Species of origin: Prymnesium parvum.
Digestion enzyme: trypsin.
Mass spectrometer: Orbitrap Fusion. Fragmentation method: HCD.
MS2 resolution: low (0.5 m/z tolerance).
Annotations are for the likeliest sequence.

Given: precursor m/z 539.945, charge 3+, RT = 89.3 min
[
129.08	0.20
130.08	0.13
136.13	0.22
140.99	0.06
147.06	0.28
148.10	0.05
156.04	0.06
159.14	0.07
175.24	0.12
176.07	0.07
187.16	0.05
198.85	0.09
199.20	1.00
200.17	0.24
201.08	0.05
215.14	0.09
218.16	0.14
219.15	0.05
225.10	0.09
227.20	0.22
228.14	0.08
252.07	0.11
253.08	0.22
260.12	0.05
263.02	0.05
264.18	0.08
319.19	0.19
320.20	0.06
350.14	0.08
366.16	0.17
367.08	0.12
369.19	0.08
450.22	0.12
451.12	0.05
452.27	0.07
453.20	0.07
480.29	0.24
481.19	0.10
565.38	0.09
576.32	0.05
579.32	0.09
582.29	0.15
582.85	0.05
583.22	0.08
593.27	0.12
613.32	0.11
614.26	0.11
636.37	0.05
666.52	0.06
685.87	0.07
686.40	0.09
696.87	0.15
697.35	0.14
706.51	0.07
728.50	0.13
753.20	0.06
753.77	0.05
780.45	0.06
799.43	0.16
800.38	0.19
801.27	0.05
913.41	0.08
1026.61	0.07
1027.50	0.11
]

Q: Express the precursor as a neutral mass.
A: 1616.813 Da; that is (m/z − 1.00728) times 3.

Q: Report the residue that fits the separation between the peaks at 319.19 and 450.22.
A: The distance between the peaks is 131.03, which fits the residue mass of methionine (M), 131.04.

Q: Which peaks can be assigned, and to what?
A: 147.06 y1, 218.16 y2, 319.19 y3, 450.22 y4, 613.32 y5, 799.43 y7, 1026.61 y9, 582.29 y10²⁺, 227.20 b2, 706.51 b6, 129.08 y1-H2O, 199.20 a2, 136.13 Y immonium, 451.12 y4 iso1

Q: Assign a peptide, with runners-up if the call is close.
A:
* LILDHNIADYMTAK: confident

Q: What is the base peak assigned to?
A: m/z 199.20 represents a2, namely the first 2 residues (LI), charge 1+, minus CO.

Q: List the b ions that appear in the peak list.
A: b2 and b6.